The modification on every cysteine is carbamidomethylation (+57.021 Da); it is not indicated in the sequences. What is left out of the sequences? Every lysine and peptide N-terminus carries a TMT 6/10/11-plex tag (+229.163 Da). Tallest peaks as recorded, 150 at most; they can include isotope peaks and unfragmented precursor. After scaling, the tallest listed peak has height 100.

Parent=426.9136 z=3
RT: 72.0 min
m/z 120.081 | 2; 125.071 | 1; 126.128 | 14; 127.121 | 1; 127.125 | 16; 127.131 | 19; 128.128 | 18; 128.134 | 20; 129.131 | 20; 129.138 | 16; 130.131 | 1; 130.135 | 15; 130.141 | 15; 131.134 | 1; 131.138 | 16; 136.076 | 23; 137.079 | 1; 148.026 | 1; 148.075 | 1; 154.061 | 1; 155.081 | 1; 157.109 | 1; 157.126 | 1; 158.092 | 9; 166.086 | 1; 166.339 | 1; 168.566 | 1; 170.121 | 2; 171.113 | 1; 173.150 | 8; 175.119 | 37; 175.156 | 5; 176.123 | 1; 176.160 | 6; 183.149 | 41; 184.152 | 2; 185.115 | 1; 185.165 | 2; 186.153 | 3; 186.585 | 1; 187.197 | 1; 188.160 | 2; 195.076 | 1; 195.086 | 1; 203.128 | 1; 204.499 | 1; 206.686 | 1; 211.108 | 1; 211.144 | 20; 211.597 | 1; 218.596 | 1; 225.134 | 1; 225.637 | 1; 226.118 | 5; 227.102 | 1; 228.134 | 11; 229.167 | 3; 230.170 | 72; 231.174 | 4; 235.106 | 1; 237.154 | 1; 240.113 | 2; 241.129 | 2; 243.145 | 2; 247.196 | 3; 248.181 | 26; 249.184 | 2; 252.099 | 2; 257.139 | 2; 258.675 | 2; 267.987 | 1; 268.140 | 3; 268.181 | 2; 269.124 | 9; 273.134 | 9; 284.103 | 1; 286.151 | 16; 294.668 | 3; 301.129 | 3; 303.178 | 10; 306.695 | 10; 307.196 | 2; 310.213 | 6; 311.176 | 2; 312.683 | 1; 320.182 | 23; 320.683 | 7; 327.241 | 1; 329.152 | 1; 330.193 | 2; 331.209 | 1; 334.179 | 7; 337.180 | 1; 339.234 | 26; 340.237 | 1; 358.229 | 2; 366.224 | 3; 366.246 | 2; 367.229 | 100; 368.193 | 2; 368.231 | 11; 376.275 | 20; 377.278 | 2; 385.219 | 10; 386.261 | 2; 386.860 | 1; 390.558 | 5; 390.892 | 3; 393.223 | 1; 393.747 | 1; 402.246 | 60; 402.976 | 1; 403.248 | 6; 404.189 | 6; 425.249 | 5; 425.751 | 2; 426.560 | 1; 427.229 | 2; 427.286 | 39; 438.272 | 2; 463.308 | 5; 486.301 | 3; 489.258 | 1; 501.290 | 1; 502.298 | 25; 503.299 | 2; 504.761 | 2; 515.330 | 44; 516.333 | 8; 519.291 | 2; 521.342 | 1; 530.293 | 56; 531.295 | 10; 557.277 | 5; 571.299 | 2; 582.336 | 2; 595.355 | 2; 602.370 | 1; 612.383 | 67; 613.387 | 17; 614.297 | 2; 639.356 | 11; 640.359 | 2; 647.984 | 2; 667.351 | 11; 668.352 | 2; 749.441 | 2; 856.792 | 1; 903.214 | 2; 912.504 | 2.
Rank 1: HYHPIVQR [confident]
Calculated monoisotopic mass: 1277.7196 Da | Bonds covered: 7 of 7 | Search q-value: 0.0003 | Protein's organism: Homo sapiens | Observed mass: 1277.719 Da | Stretches of unproven order: none
Ion assignments:
126.128  reporter ion
127.121  reporter ion
127.125  reporter ion
127.131  reporter ion
128.128  reporter ion
128.134  reporter ion
129.131  reporter ion
129.138  reporter ion
130.131  reporter ion
130.135  reporter ion
130.141  reporter ion
131.134  reporter ion
131.138  reporter ion
136.076  immonium Y
137.079  immonium Y iso1
157.109  y1-H2O+
158.092  y1-NH3+
175.119  y1+
176.123  y1+ iso1
183.149  int PI-CO
184.152  int PI-CO iso1
211.144  int PI
228.134  int VQ
230.170  intact tag
231.174  intact tag iso1
273.134  int YH-CO
286.151  y2-NH3+
301.129  int YH
303.178  y2+
306.695  y5++
307.196  y5++ iso1
310.213  int PIV
334.179  b3++
339.234  a1+
340.237  a1+ iso1
367.229  b1+
368.231  b1+ iso1
385.219  y3-NH3+
402.246  y3+
403.248  y3+ iso1
438.272  int PIVQ
502.298  a2+
503.299  a2+ iso1
515.330  y4+
516.333  y4+ iso1
530.293  b2+
531.295  b2+ iso1
595.355  y5-NH3+
612.383  y5+
613.387  y5+ iso1
639.356  a3+
640.359  a3+ iso1
667.351  b3+
668.352  b3+ iso1
749.441  y6+
912.504  y7+

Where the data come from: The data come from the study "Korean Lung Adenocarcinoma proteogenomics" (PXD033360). Sample: Homo sapiens. Experimental condition: material: lung tissue; clinical group: never-smoker lung adenocarcinoma without EGFR or ALK alteration; extract: tryptic peptides, high-pH reversed-phase fraction, global proteome; fraction: 18. The peptides result from digestion with trypsin. The instrument was Q Exactive, and the fragmentation method was HCD.